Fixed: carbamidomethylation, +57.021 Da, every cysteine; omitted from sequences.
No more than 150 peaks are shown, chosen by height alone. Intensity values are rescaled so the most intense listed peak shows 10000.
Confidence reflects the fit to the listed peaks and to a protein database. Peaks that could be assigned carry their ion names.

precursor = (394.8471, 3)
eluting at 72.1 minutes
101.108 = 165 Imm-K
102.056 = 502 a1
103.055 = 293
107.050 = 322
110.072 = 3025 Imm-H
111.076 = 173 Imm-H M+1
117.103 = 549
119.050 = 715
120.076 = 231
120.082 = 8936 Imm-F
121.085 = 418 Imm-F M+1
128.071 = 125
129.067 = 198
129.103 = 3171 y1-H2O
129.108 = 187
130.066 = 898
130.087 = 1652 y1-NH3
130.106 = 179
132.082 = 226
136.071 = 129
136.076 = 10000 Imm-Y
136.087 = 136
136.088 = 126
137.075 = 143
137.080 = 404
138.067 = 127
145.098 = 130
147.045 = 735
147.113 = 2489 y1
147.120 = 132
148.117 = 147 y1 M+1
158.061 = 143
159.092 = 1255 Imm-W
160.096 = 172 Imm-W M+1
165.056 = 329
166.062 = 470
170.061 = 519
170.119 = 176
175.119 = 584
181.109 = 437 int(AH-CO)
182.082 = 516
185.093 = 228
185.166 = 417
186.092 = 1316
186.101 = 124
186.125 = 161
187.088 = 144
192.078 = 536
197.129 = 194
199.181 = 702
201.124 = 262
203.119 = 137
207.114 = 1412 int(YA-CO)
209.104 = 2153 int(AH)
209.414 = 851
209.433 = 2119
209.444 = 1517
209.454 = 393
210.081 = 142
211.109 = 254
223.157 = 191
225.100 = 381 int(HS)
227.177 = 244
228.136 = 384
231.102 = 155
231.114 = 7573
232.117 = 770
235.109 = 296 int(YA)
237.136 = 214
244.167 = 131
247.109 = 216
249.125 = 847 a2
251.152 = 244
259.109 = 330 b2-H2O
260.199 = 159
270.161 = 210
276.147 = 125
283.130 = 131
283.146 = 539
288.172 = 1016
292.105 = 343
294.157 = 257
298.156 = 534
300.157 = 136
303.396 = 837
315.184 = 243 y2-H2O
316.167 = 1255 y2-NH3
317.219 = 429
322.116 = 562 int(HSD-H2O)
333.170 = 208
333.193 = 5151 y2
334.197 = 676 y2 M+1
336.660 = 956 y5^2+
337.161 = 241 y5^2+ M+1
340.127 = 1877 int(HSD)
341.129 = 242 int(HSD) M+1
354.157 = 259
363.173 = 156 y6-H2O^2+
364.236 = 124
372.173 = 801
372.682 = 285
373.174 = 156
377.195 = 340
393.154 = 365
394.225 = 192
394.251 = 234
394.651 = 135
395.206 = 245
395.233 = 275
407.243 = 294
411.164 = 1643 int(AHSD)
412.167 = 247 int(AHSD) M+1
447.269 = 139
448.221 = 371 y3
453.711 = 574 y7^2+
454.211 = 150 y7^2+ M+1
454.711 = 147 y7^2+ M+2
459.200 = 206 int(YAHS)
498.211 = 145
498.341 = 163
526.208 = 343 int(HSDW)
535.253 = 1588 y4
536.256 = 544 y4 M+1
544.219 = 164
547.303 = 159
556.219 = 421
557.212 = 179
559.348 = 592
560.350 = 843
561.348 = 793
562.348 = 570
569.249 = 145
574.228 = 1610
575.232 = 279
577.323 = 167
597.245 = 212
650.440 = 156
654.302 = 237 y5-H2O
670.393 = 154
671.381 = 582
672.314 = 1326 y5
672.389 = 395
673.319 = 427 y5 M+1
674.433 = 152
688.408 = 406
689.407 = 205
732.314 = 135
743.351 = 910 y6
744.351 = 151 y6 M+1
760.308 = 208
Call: EFYAHSDWK
Reliability: high, 99%
Other possibilities: none found
Modifications: none
Molecular formula: C56H71N13O16
Calculated monoisotopic mass: 1181.5142 Da
Precursor error: +4.5 ppm
Explained intensity: 56%
Bonds covered: 7 of 8
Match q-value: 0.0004
Protein: NADH dehydrogenase [ubiquinone] 1 alpha subcomplex subunit 13 (ND-B16.6, Q9W402)
Protein's organism: Drosophila melanogaster

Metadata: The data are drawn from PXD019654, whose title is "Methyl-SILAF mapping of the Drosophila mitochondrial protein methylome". Sample species: Drosophila melanogaster. Digestion protease: trypsin. Fragmentation method: HCD.